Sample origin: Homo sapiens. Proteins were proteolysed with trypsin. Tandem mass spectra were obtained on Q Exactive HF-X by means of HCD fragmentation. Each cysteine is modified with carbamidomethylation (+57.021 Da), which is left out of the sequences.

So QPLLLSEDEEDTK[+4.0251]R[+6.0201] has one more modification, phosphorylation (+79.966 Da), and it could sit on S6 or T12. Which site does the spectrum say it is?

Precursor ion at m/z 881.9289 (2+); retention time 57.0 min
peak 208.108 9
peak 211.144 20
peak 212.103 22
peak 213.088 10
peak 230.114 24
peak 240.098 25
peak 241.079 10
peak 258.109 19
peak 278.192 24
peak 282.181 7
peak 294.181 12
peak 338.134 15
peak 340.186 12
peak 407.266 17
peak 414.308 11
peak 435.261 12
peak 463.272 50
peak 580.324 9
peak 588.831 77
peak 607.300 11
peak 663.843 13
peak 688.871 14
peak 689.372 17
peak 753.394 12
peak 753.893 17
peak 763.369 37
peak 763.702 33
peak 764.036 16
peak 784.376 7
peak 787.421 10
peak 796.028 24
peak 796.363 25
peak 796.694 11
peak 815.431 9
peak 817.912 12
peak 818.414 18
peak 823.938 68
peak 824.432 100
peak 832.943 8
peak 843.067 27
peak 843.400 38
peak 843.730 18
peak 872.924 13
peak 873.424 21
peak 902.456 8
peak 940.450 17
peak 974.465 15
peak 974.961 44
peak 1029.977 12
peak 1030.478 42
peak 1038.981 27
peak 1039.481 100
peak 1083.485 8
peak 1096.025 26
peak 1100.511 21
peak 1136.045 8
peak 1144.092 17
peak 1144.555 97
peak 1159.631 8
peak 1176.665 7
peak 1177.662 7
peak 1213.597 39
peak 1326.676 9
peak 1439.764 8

Looking at y3 at 414.308, y6 at 787.421 and y7 at 902.456, the match is with S6, not with T12. The answer is S6, corresponding to QPLLLS[+79.9663]EDEEDTK[+4.0251]R[+6.0201].

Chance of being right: 99%
Fragment matches:
208.108	b2-H2O
414.308	y3
435.261	b4-NH3
607.300	y10-H3PO4²⁺
663.843	y11-H3PO4²⁺
787.421	y6
817.912	y13²⁺
818.414	y13²⁺+i
832.943	p-H3PO4²⁺
843.400	b7-H2O
872.924	p-H2O²⁺
873.424	p-NH3²⁺
902.456	y7
1100.511	y9-H3PO4
1213.597	y10-H3PO4
1326.676	y11-H3PO4
1439.764	y12-H3PO4